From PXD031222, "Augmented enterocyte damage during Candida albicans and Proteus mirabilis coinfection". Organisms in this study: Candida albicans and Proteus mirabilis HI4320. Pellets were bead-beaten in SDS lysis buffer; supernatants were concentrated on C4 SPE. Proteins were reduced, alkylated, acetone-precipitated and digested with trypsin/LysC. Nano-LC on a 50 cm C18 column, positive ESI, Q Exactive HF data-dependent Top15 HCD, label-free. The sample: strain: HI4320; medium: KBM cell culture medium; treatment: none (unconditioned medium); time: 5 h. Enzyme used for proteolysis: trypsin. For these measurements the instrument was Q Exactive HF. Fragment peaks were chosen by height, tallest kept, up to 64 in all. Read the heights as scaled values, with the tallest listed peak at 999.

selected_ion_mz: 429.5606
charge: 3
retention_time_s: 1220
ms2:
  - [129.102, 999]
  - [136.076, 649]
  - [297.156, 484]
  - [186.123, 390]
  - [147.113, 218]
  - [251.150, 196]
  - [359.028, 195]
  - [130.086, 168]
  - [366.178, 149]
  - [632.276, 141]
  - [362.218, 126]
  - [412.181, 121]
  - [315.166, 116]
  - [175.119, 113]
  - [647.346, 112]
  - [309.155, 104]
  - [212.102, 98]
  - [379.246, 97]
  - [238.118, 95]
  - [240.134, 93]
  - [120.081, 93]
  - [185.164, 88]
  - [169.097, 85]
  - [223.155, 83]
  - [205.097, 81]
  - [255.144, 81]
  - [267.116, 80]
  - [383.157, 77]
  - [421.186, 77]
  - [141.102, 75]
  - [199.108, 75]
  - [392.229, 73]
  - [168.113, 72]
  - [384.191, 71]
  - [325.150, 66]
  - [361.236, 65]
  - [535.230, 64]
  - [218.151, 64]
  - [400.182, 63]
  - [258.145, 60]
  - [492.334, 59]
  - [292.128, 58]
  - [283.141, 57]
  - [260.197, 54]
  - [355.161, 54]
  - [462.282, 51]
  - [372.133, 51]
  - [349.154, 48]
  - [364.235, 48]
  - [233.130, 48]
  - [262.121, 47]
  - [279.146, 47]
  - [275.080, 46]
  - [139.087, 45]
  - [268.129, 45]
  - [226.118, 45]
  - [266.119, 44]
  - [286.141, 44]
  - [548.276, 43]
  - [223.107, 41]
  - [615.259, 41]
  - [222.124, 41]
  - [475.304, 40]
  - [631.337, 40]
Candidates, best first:
1. KLHIYPNC[Carbamidomethyl]NK 99%
Modified residues: carbamidomethylation on C8
Theoretical neutral mass: 1285.6601 Da
Bonds covered: 6 of 9
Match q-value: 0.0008
Order not shown by the fragments: K1-H3, C8-N9
Ions assigned: 129.102 [y1-H2O], 136.076 [Imm-Y], 147.113 [y1], 130.086 [y1-NH3], 632.276 [y5], 362.218 [b3-NH3], 379.246 [b3], 421.186 [y3], 361.236 [b3-H2O], 535.230 [y4], 492.334 [b4], 372.133 [int(PNC[Carbamidomethyl])], 364.235 [int(LHI)], 615.259 [y5-NH3], 475.304 [b4-NH3]